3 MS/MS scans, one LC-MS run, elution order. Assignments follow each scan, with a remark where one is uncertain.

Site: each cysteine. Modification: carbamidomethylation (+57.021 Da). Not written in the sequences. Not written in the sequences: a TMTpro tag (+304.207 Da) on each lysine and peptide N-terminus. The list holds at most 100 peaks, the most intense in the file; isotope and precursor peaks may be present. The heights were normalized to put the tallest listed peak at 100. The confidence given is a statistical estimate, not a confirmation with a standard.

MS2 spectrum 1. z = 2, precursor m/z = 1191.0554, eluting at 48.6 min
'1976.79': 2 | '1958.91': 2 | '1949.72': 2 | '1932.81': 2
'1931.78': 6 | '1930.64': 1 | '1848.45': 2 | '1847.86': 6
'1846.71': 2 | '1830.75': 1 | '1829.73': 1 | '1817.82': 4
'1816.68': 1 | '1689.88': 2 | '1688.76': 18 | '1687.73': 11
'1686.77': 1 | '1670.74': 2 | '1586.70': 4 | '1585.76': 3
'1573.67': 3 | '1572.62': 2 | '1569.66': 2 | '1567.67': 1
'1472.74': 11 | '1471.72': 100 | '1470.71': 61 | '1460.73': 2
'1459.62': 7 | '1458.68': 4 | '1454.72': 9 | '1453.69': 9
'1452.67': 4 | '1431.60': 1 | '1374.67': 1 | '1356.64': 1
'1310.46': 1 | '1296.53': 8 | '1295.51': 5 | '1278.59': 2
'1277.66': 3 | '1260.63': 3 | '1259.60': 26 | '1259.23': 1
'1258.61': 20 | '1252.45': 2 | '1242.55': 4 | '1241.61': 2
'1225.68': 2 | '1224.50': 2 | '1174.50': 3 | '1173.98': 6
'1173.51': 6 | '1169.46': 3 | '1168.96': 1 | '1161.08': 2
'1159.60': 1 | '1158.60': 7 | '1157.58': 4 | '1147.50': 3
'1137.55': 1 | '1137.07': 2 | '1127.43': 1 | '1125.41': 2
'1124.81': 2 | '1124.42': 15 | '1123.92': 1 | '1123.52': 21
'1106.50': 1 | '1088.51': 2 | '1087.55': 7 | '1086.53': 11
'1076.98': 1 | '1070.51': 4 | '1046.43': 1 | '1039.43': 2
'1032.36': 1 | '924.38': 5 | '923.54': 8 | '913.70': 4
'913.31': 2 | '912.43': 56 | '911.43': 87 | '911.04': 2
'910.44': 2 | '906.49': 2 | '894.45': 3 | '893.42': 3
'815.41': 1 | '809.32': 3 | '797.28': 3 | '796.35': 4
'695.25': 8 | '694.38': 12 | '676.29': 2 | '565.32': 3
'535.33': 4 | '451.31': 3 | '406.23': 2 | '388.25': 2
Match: TECTDPDTAYNDENK, probability 99%
Calculated mass: 2380.0986 Da; Precursor mass error: -1.0 ppm; Protein: non-specific serine/threonine protein kinase (KY5_4129c, A0A291QCC8); Organism: Streptomyces formicae
Annotated peaks: 451.31 y_1, 565.32 y_2, 694.38 y_3, 809.32 y_4, 923.54 y_5, 1086.53 y_6, 1157.58 y_7, 1258.61 y_8, 1470.71 y_10, 1585.76 y_11, 406.23 b_1, 535.33 b_2, 796.35 b_4, 911.43 b_5, 1123.52 b_7, 1295.51 b_9, 1458.68 b_10, 1572.62 b_11, 1687.73 b_12, 1452.67 y_10-H2O, 1453.69 y_10-NH3, 893.42 b_5-H2O, 1277.66 b_9-H2O, 1670.74 b_12-NH3, 797.28 b_4 iso1, 912.43 b_5 iso1, 924.38 y_5 iso1, 1087.55 y_6 iso1, 1278.59 b_9-H2O iso1, 1454.72 y_10-NH3 iso1, 1586.70 y_11 iso1

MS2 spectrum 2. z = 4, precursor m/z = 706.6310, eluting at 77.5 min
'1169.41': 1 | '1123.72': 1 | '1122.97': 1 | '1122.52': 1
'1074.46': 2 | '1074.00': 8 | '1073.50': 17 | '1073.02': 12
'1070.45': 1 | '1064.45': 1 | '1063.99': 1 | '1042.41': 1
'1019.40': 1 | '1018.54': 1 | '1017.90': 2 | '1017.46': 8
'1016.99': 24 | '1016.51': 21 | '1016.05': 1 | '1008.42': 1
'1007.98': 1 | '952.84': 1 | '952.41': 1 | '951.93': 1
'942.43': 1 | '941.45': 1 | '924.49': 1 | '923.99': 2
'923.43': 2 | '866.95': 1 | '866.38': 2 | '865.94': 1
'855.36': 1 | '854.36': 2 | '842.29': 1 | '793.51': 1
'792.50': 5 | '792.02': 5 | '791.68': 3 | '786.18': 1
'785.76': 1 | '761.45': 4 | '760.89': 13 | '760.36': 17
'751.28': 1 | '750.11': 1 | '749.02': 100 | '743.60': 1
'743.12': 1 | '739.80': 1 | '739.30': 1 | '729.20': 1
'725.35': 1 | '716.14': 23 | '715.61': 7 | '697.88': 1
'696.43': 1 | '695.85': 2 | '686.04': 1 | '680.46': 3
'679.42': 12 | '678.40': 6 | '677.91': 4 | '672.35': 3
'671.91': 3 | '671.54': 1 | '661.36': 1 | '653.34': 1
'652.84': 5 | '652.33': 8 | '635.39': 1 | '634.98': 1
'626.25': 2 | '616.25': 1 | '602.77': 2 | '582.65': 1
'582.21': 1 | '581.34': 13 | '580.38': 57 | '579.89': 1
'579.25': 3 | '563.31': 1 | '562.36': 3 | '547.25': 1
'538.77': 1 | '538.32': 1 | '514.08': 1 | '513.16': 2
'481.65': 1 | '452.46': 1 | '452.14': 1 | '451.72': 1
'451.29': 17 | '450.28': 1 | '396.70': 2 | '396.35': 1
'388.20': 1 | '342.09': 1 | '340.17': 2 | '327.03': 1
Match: IRDCLLEVSEPNDGELVEK, probability 99%
Calculated mass: 2822.4981 Da; Precursor mass error: -1.1 ppm; Protein: KanY protein (KY5_6795, A0A291QK33); Organism: Streptomyces formicae
Annotated peaks: 451.29 y_1, 580.38 y_2, 679.42 y_3, 792.50 y_4, 396.70 y_4++, 602.77 b_7++, 652.33 b_8++, 760.36 b_10++, 923.43 b_13++, 1016.99 b_15++, 1073.50 b_16++, 562.36 y_2-H2O, 672.35 b_3-NH3, 563.31 y_2-H2O iso1, 581.34 y_2 iso1, 680.46 y_3 iso1, 793.51 y_4 iso1

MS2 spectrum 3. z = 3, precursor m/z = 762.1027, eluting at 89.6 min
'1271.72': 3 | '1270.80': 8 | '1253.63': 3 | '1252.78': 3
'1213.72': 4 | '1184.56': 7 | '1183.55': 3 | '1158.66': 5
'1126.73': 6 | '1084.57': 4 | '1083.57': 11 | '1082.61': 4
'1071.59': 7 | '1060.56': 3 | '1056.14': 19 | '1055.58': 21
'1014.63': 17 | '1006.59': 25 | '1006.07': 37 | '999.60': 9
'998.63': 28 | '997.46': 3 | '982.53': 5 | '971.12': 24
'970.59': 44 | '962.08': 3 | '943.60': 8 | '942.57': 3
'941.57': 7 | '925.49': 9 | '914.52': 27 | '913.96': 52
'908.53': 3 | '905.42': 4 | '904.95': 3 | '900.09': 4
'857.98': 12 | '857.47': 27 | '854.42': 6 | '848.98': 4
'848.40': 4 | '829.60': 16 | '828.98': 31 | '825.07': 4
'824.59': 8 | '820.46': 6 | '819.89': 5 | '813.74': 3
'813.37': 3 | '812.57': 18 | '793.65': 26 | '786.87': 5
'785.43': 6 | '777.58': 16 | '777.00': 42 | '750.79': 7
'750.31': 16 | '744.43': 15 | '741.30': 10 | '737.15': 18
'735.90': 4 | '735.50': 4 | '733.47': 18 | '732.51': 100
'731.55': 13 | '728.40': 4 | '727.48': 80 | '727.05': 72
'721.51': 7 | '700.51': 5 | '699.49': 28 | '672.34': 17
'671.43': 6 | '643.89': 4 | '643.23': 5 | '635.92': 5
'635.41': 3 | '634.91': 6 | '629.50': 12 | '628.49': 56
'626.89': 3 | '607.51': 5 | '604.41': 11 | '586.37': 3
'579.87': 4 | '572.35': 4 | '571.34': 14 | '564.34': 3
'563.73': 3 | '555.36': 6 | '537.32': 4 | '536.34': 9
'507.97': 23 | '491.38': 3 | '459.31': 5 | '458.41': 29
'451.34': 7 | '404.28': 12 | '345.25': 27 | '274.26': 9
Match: VSLQPNAGSQGELAGLLAVR, probability 65%; else VSIQPNAGSQGELAGLLAVR, probability 30%
I/L variants: identical fragment masses.
Annotated peaks for the leading candidate: 274.26 y_2, 345.25 y_3, 458.41 y_4, 571.34 y_5, 628.49 y_6, 699.49 y_7, 812.57 y_8, 941.57 y_9, 998.63 y_10, 1126.73 y_11, 1213.72 y_12, 607.51 y_12++, 1270.80 y_13, 671.43 y_14++, 777.00 y_16++, 404.28 b_1, 491.38 b_2, 604.41 b_3, 732.51 b_4, 829.60 b_5, 943.60 b_6, 1014.63 b_7, 507.97 b_7++, 1071.59 b_8, 536.34 b_8++, 1158.66 b_9, 643.89 b_10++, 672.34 b_11++, 737.15 b_12++, 793.65 b_13++, 828.98 b_14++, 857.47 b_15++, 913.96 b_16++, 970.59 b_17++, 1006.07 b_18++, 1055.58 b_19++, 1252.78 y_13-H2O, 925.49 b_6-H2O, 459.31 y_4 iso1, 572.35 y_5 iso1, 629.50 y_6 iso1, 700.51 y_7 iso1, 733.47 b_4 iso1, 813.37 y_8 iso1, 942.57 y_9 iso1, 999.60 y_10 iso1, 1271.72 y_13 iso1

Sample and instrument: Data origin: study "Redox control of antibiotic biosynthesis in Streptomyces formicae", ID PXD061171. Sample origin: Streptomyces formicae. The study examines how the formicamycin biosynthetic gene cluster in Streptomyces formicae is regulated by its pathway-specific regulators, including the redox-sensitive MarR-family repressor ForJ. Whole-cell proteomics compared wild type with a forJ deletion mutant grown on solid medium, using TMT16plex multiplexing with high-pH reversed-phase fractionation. The sample: material: whole-cell biomass; medium: SFM agar; time: 5 days growth. Proteolysis was carried out with trypsin. How were the spectra acquired? On Orbitrap Eclipse, using CID. Low-resolution MS/MS; allow 0.5 m/z on fragment masses.